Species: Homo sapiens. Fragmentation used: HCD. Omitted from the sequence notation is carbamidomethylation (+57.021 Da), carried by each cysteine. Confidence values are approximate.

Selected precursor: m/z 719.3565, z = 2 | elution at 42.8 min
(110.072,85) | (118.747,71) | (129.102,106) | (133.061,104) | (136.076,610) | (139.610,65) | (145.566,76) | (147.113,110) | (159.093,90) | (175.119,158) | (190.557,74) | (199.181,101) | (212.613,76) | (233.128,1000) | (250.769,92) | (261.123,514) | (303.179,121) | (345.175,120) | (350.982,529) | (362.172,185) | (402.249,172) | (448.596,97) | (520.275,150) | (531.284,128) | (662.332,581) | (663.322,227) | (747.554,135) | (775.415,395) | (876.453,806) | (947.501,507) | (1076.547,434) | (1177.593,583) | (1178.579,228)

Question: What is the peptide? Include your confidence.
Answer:
  PYTEATIMEVQR - 99%

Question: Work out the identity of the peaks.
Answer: 175.119 y1; 303.179 y2; 402.249 y3; 531.284 y4; 662.332 y5; 775.415 y6; 876.453 y7; 947.501 y8; 1076.547 y9; 1177.593 y10; 261.123 b2; 362.172 b3; 233.128 a2; 136.076 Imm-Y

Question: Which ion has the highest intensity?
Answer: m/z: 233.128 | Ion: a2 | Description: the first 2 residues (PY), charge 1+, minus CO

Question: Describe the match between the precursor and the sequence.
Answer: Theory gives m/z 719.3558; the error is then +1.0 ppm.